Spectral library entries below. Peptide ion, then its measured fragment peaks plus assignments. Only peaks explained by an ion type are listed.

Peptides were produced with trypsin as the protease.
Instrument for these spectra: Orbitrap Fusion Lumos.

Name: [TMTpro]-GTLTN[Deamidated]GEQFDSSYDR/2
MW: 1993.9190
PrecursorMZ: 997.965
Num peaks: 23
175.12 301 y1+
305.21 38 whole tag
362.24 154 b1+
436.18 51 y3-NH3+
463.28 182 b2+
523.22 39 y4-NH3+
548.38 36 a3+
558.36 67 b3-H2O+
576.37 132 b3+
627.27 999 y5+
677.41 135 b4+
725.27 49 y6-NH3+
792.44 166 b5+
889.36 122 y7+
978.51 66 b7+
988.96 234 parent-H2O++
1017.42 69 y8+
1106.56 104 b8+
1203.49 553 y10+
1318.52 145 y11+
1368.66 216 b10+
1419.56 126 y12+
1820.79 113 b14+
Probability: 98%

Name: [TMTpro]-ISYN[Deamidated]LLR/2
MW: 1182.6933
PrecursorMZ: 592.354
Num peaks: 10
175.12 265 y1+
305.21 239 whole tag
390.30 117 a1+
401.29 999 y3+
418.30 181 b1+
505.33 87 b2+
516.31 176 y4+
766.41 83 y6+
783.42 252 b4+
896.51 120 b5+
Probability: 99%

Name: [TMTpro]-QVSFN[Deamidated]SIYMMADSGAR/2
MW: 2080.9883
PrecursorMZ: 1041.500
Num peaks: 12
390.21 915 y4+
405.28 151 a1+
433.27 545 b1+
532.34 248 b2+
619.37 187 b3+
766.44 70 b4+
881.47 221 b5+
968.50 119 b6+
1201.53 798 y11+
1202.53 999 y11+ iso1
1316.56 126 y12+
1317.56 154 y12+ iso1
Probability: 99%

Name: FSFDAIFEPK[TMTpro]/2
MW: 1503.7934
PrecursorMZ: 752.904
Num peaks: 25
120.08 182 immonium F
207.11 55 a2+
217.10 31 b2-H2O+
235.11 109 b2+
263.10 42 FD internal
277.12 41 FE internal
300.15 29 DAI internal
305.21 41 whole tag
332.12 21 SFD-H2O internal
334.14 100 FDA internal
350.13 128 SFD internal
364.16 23 b3-H2O+
421.17 118 SFDA internal
451.32 225 y1+
479.19 20 b4-H2O+
497.20 60 b4+
540.24 46 a5+
548.37 999 y2+
550.23 49 b5-H2O+
568.24 61 b5+
659.41 110 y3-H2O+
677.41 104 y3+
824.48 295 y4+
937.57 55 y5+
1008.61 20 y6+
Probability: 99%